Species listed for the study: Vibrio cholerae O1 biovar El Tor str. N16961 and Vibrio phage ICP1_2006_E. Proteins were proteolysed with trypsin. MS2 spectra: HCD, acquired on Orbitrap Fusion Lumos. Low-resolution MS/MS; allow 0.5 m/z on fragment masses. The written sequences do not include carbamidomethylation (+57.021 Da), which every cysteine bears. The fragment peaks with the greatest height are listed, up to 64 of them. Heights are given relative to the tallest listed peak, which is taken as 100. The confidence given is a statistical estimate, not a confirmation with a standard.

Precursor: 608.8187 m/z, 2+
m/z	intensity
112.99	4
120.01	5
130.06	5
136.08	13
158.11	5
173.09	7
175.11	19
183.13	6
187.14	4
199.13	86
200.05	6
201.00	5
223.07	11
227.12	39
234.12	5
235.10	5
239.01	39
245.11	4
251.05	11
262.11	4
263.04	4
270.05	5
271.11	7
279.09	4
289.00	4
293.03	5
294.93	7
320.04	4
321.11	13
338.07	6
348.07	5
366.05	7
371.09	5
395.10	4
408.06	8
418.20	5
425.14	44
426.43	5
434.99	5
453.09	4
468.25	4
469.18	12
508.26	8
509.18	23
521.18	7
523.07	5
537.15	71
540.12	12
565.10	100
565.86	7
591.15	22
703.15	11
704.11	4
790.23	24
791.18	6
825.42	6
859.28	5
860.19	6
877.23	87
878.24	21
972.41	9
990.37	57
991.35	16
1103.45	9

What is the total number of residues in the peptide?
The peptide has 10 residues.

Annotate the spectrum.
  877.23 y7
  199.13 a2
  990.37 y8
  425.14 y3
  227.12 b2
  790.23 y6
  878.24 y7 isotope
  175.11 y1
  991.35 y8 isotope
  136.08 imm. Y
  321.11 y2-NH3
  540.12 y4
  703.15 y5
  972.41 y8-H2O
  1103.45 y9
  408.06 y3-NH3
  860.19 y7-NH3
  338.07 y2
  791.18 y6 isotope
  158.11 y1-NH3
  859.28 y7-H2O
  523.07 y4-NH3
  320.04 y2-H2O
  704.11 y5 isotope

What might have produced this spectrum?
LLISSYDSYR (almost certain, 99%)

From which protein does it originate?
Ribonucleoside-diphosphate reductase (ORF203, F1D1M7, Vibrio phage), residues 681 to 690.